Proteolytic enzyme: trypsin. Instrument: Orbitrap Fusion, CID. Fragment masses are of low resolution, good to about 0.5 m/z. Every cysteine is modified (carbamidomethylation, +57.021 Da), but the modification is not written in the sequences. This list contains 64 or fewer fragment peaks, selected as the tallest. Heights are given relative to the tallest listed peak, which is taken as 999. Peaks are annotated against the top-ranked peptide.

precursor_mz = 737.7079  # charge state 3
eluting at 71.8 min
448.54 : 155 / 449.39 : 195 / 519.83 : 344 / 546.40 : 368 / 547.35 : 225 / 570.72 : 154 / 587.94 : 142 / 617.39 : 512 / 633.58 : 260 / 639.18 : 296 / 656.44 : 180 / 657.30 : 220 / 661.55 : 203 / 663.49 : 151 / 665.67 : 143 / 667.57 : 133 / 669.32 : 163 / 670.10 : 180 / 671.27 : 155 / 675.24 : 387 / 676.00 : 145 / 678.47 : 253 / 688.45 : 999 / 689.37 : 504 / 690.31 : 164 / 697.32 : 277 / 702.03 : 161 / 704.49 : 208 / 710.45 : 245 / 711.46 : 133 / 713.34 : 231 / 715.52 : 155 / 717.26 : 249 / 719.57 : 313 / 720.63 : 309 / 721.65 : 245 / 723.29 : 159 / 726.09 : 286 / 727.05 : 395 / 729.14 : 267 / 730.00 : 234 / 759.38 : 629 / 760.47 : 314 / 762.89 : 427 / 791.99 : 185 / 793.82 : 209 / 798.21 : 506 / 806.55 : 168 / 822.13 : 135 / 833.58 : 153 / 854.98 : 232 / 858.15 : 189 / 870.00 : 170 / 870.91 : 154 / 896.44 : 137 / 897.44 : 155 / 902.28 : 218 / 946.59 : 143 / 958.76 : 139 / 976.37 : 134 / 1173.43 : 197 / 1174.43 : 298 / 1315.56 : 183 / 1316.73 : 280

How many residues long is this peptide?
It contains 22 residues.

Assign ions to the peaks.
- 688.45: y(7)
- 759.38: y(8)
- 617.39: y(6) or b(6)
- 798.21: y(16) 2+ or b(16) 2+
- 689.37: y(7) iso1
- 727.05: b(14) 2+
- 675.24: y(20) 3+
- 546.40: y(5)
- 519.83: y(11) 2+
- 760.47: y(8) iso1
- 897.44: b(19) 2+
- 833.58: b(17) 2+
- 896.44: y(9)

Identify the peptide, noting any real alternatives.
STAEDIEKALDAAHAAAGAWGR
Match probability: 0.99